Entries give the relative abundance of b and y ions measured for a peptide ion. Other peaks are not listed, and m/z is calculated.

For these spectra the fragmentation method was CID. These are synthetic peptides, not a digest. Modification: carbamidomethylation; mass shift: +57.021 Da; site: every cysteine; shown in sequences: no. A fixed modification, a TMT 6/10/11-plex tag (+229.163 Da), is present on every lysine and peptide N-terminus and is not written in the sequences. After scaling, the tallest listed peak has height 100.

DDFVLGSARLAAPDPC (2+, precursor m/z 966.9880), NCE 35
MZ:345.197; rel_int:2.0; id:b1+,
MZ:460.224; rel_int:6.0; id:b2+,
MZ:488.181; rel_int:1.0; id:y4+,
MZ:595.822; rel_int:1.0; id:b9++,
MZ:607.292; rel_int:2.0; id:b3+,
MZ:687.883; rel_int:2.0; id:b11++,
MZ:706.361; rel_int:3.0; id:b4+,
MZ:723.401; rel_int:6.0; id:b12++,
MZ:819.445; rel_int:3.0; id:b5+,
MZ:829.441; rel_int:100.0; id:b14++,
MZ:876.466; rel_int:1.0; id:b6+,
MZ:877.967; rel_int:2.0; id:b15++,
MZ:1114.531; rel_int:2.0; id:y11+,
MZ:1227.615; rel_int:2.0; id:y12+,
MZ:1374.758; rel_int:2.0; id:b11+,
MZ:1445.795; rel_int:3.0; id:b12+,
MZ:1473.752; rel_int:3.0; id:y14+,
MZ:1657.875; rel_int:2.0; id:b14+

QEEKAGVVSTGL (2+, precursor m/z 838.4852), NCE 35
MZ:358.229; rel_int:6.0; id:b1+,
MZ:487.271; rel_int:17.0; id:b2+,
MZ:551.319; rel_int:41.0; id:b6++,
MZ:600.853; rel_int:89.0; id:b7++,
MZ:616.314; rel_int:11.0; id:b3+,
MZ:650.387; rel_int:100.0; id:b8++,
MZ:693.903; rel_int:50.0; id:b9++,
MZ:703.398; rel_int:2.0; id:y8+,
MZ:744.427; rel_int:24.0; id:b10++,
MZ:772.938; rel_int:32.0; id:b11++,
MZ:973.572; rel_int:7.0; id:b4+,
MZ:1044.609; rel_int:7.0; id:b5+,
MZ:1060.656; rel_int:11.0; id:y9+,
MZ:1101.630; rel_int:5.0; id:b6+,
MZ:1189.699; rel_int:9.0; id:y10+,
MZ:1200.699; rel_int:11.0; id:b7+,
MZ:1299.767; rel_int:8.0; id:b8+,
MZ:1318.742; rel_int:7.0; id:y11+,
MZ:1386.799; rel_int:2.0; id:b9+

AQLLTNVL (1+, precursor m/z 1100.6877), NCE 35
MZ:429.266; rel_int:12.0; id:b2+,
MZ:542.350; rel_int:18.0; id:b3+,
MZ:655.434; rel_int:28.0; id:b4+,
MZ:756.482; rel_int:21.0; id:b5+,
MZ:800.488; rel_int:1.0; id:y7+,
MZ:870.525; rel_int:47.0; id:b6+,
MZ:969.593; rel_int:100.0; id:b7+

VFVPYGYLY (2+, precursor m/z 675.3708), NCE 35
MZ:295.165; rel_int:30.5; id:y2+,
MZ:515.250; rel_int:5.6; id:y4+,
MZ:575.375; rel_int:41.7; id:b3+,
MZ:775.366; rel_int:38.9; id:y6+,
MZ:835.492; rel_int:8.3; id:b5+,
MZ:892.513; rel_int:22.2; id:b6+,
MZ:1055.576; rel_int:100.0; id:b7+,
MZ:1168.660; rel_int:5.6; id:b8+